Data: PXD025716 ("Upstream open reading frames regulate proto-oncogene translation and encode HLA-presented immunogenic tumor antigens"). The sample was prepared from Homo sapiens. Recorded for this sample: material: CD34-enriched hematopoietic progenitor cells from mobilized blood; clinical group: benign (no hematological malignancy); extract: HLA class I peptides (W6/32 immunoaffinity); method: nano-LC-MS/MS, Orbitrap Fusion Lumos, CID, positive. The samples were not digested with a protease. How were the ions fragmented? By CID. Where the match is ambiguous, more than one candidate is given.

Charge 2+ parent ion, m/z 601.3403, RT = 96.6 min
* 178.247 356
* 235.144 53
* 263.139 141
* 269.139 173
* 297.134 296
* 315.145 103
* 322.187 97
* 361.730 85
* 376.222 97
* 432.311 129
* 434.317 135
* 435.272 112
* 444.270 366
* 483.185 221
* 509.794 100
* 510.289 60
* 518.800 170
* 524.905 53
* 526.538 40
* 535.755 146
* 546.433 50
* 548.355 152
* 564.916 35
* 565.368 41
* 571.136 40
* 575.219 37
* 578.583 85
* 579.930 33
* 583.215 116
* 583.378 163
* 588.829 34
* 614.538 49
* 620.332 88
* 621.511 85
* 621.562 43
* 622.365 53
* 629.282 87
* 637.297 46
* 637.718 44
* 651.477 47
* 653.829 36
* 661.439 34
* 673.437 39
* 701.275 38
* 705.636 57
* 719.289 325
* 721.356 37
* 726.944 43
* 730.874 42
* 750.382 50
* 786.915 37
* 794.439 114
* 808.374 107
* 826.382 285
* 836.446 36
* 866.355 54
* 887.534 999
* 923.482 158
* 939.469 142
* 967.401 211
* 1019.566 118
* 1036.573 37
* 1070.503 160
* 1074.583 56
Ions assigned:
887.534 y7
444.270 y7(2+)
297.134 b2-H2O
518.800 b8(2+)
548.355 y4
1019.566 b8-NH3
435.272 y3
315.145 b2
509.794 b8-H2O(2+)
322.187 y2
510.289 b8-NH3(2+)
750.382 b6-NH3
637.297 b5-NH3
661.439 y5
Interpretation: QWPELLLRF
Probability correct: 99%
Monoisotopic mass: 1200.6655 Da | Intensity explained: 36%